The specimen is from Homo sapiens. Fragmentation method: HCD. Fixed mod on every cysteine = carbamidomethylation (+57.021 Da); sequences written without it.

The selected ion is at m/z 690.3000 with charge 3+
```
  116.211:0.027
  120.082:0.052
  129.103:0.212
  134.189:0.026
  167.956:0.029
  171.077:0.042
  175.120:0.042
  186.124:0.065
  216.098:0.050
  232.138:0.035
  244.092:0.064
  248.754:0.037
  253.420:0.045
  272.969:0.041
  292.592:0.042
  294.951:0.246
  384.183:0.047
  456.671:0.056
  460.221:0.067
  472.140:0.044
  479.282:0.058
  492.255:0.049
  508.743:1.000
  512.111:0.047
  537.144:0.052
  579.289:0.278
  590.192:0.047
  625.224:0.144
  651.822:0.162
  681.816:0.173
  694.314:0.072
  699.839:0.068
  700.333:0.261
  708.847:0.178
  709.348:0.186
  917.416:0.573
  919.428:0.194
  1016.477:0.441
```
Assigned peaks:
| m/z | ion |
|---|---|
| 175.120 | y1 +R |
| 232.138 | y2 +G |
| 492.255 | y4 +PY |
| 579.289 | y5 +S |
| 694.314 | y6 +D |
| 919.428 | y8 +PQ |
| 460.221 | y8^2 |
| 1016.477 | y9 +P |
| 508.743 | y9^2 |
| 216.098 | NT internal |
| 244.092 | QD internal |
| 120.082 | imm F |
Rank 1: CNTEFNTGQPPQDSPYGR picked at isotope +1 (confidence 85%) or another sequence or form (confidence 15%)
Modified residues: only the fixed ones; Molecular formula: C86H126N26O32S; Theoretical neutral mass: 2066.8752 Da; Cleavages seen: 7 of 17; Measured neutral mass: 2067.878 Da (M+1 peak)